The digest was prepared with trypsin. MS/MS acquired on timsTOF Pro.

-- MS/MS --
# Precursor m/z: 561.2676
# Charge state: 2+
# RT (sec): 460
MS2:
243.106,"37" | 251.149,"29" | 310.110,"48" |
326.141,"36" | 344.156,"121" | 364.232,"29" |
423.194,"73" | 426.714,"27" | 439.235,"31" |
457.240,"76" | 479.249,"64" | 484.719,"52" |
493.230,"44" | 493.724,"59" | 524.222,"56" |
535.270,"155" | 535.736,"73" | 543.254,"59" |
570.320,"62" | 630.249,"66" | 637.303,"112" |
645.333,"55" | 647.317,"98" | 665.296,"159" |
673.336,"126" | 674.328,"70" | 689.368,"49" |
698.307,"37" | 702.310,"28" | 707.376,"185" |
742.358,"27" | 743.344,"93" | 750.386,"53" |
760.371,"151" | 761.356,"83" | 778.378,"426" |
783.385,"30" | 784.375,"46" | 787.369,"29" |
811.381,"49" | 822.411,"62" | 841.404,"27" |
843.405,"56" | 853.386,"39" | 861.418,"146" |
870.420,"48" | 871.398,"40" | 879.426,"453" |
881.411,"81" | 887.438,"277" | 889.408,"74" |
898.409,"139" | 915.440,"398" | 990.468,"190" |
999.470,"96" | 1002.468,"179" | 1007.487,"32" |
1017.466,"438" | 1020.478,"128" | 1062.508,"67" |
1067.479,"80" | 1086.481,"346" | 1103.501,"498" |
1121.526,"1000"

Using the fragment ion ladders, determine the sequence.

The precursor at m/z 561.2676 with charge 2+ has a neutral mass of 1120.521 Da.

The y series is read from the C-terminus and starts from water plus a proton (19.018):
y ion 344.156: +325.138 = residues not identified by this step
y ion 457.240: +113.084 = L/I
y ion 570.320: +113.080 = L/I
y ion 707.376: +137.056 = H
y ion 822.411: +115.035 = D
y ion 879.426: +57.015 = G
y ion 1007.487: +128.061 = Q
How far from the last y ion to MH+? 114.04 = N

The b-ion series, read from the N-terminus, with a start of 1.007 (one proton):
b2 243.106: +242.099 = a gap that may be N + Q (this step gives no order)
b ion 665.296: +422.190 = residues not identified by this step
b ion 778.378: +113.082 = L/I
b ion 915.440: +137.062 = H
b ion 1002.468: +87.028 = S
Spacing between the final b ion and MH+ minus water: 101.05 = T

Matched peptide: NQGDHLLHST. Calculated mass: 1120.526 Da. Caveat: nothing in these steps tells L from I.

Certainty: 99%
Peak annotations: 344.156 (y3 +HST); 457.240 (y4 +L); 570.320 (y5 +L); 707.376 (y6 +H); 822.411 (y7 +D); 879.426 (y8 +G); 1007.487 (y9 +Q); 243.106 (b2 +NQ); 665.296 (b6); 778.378 (b7 +L); 915.440 (b8 +H); 1002.468 (b9 +S); 326.141 (y3-18); 439.235 (y4-18); 689.368 (y6-18); 861.418 (y8-18); 990.468 (y9-17); 760.371 (b7-18); 761.356 (b7-17); 898.409 (b8-17); 493.230 (b9-17^2+); 637.303 (a6); 750.386 (a7); 887.438 (a8); 1121.526 (precursor); 310.110 (int. GDH); 364.232 (int. HLL); 423.194 (int. GDHL)